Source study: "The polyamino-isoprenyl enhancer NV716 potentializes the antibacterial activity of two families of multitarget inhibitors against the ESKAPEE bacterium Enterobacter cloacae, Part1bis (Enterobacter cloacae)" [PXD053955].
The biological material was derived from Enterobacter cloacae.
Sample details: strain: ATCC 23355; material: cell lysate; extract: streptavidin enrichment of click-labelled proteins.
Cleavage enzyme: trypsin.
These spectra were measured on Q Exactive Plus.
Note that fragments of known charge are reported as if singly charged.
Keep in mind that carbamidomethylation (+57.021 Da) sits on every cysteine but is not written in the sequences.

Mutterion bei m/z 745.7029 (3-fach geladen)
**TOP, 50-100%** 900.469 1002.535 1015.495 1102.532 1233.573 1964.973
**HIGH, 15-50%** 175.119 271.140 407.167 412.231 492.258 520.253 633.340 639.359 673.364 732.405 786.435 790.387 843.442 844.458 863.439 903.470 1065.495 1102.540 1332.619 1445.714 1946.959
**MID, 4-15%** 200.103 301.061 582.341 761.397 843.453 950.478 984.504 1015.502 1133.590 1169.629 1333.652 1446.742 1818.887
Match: AAQPGDHILVMSN(deam)GGFGGIHQK (99%)
Elemental formula: C97H151N29O30S | Calculated monoisotopic mass: 2234.0902 Da | Precursor error: -1.5 ppm | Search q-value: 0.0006 | Neutral mass: 2234.087 Da | Residues whose order the peaks leave open: A1-Q3, P4-I8, G18-I19, H20-K22
Peak labels: internal AQ at 200.103 | b3 at 271.140 | internal PGDH at 407.167 | y3 at 412.231 | internal PGDHI at 520.253 | y5 at 582.341 | internal PGDHIL at 633.340 | y6 at 639.359 | y7 at 786.435 | b8 at 790.387 | y8 at 843.442 | y9 at 900.469 | b9 at 903.470 | b10 at 1002.535 | y10 at 1015.495 | y11 at 1102.532 | b11 at 1133.590 | y12 at 1233.573 | y13 at 1332.619 | y14 at 1445.714 | y19-H2O at 1946.959 | y19 at 1964.973